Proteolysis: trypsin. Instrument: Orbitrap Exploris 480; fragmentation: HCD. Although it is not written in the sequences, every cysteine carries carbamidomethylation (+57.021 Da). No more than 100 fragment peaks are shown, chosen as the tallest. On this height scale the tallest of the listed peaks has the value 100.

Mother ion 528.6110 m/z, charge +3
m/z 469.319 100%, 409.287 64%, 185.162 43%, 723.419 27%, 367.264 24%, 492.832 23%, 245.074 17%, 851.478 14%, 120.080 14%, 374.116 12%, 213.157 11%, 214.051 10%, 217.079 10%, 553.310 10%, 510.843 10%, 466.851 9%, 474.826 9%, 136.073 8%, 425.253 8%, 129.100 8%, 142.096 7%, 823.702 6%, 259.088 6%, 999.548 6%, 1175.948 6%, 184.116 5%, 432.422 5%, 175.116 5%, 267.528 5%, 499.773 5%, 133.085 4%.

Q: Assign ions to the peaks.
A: {"y1 +R": 175.116, "y3 +HL": 425.253, "y4 +Q": 553.310, "y6 +GI": 723.419, "y7 +Q": 851.478, "y8++ +F": 499.773, "b2 +LV": 213.157, "a2": 185.162, "int. DEE": 374.116, "imm F": 120.080}

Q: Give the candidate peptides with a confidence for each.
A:
  LVDEEFQGIQHLR, probability 99%

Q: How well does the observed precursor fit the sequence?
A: Against the calculated m/z of 528.6107, the error is +0.5 ppm.

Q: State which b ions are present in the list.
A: b2.

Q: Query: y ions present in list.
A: y1, y3, y4, y6, y7 and y8.

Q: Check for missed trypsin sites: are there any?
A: Count: 0.